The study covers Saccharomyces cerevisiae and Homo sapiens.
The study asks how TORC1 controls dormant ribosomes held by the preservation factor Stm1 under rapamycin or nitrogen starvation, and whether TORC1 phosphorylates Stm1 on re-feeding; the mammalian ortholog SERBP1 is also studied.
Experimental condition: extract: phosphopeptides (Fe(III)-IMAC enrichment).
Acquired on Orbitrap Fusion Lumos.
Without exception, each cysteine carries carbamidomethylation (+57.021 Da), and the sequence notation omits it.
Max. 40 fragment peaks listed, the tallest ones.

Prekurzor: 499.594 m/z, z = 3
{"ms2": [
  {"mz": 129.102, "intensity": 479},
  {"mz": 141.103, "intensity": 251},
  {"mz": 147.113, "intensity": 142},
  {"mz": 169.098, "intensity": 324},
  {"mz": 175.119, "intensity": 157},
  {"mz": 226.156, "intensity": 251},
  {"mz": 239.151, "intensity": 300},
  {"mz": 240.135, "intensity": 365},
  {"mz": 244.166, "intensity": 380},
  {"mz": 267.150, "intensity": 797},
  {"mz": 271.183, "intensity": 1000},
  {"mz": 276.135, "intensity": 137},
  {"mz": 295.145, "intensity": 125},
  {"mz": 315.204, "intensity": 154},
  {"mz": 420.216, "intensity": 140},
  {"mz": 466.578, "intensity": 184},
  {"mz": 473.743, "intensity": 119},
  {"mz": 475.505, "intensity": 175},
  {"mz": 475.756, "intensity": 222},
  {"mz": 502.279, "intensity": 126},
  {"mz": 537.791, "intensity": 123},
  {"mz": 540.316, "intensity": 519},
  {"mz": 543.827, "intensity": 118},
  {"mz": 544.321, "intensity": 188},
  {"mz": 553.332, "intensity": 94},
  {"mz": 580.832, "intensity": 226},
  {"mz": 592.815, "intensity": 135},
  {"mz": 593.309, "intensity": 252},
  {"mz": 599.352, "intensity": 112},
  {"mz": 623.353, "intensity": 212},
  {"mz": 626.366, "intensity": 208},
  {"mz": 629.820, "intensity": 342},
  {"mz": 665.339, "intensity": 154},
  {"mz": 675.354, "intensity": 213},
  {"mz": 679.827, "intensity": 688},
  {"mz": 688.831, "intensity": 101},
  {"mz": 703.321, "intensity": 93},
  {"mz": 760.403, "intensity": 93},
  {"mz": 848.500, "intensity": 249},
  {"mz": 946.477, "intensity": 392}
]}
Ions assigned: y1 147.113; y2 244.166; y3 315.204; y5 540.316; y8 946.477; y8++ 473.743; y9++ 537.791; y11++ 675.354; b2 295.145; y1-H2O 129.102; y2-H2O 226.156; y6-H3PO4 623.353; y6-H2O 703.321; y8-H3PO4 848.500; y10-H2O++ 592.815; y10-NH3++ 593.309; y11-H3PO4++ 626.366; a2 267.150
Rank 1: FFQKPKT[+79.9663]PQAPK
Match probability: 99%
Modifications: phosphorylation on T7; Calculated mass: 1495.7589 Da; Order not shown by the fragments: P5-T7, P8-Q9